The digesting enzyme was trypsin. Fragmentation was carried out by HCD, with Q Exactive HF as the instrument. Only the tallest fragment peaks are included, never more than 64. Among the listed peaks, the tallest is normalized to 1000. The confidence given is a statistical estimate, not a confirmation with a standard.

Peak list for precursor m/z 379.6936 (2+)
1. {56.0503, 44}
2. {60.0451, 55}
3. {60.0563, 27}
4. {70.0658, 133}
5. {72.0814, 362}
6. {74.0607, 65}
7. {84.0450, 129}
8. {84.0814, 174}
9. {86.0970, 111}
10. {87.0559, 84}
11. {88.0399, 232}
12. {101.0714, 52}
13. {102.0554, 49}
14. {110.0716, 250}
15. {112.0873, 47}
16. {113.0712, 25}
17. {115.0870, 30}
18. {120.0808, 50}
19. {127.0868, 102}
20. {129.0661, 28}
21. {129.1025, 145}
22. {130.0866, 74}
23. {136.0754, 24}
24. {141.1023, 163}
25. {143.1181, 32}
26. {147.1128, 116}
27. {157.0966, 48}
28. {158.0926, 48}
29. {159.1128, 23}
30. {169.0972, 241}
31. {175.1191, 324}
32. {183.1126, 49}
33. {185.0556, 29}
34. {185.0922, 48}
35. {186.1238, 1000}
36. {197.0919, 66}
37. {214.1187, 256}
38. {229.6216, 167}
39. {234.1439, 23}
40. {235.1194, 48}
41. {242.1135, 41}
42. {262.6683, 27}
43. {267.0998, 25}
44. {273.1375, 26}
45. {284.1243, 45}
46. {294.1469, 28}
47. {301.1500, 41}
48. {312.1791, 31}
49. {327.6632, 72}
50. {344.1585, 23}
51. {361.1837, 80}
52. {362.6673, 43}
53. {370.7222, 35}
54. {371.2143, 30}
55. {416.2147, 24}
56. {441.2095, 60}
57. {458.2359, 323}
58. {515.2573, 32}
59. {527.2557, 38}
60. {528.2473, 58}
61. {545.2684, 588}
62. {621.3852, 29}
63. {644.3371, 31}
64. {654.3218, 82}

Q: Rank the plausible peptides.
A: NVSPGER (confident, 99%)

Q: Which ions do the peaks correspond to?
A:
60.0451	imm(S)
70.0658	imm(P)
72.0814	imm(V)
84.0450	imm(E-H2O)
87.0559	a1
102.0554	imm(E)
112.0873	imm(R-NH3)
157.0966	internal SP-CO
158.0926	y1-NH3
175.1191	y1
185.0922	internal SP
186.1238	a2
197.0919	b2-NH3
214.1187	b2
229.6216	y4^2+
242.1135	internal SPG
273.1375	y5^2+
284.1243	b3-NH3
301.1500	b3
344.1585	y3-NH3
361.1837	y3
441.2095	y4-NH3
458.2359	y4
527.2557	y5-H2O
545.2684	y5
644.3371	y6

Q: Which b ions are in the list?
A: b2 and b3.

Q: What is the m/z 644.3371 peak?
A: The signal at m/z 644.3371 is annotated y6: the last 6 residues (VSPGER), charge 1+.

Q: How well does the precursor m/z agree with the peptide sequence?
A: +1.0 ppm, based on a calculated m/z of 379.6932.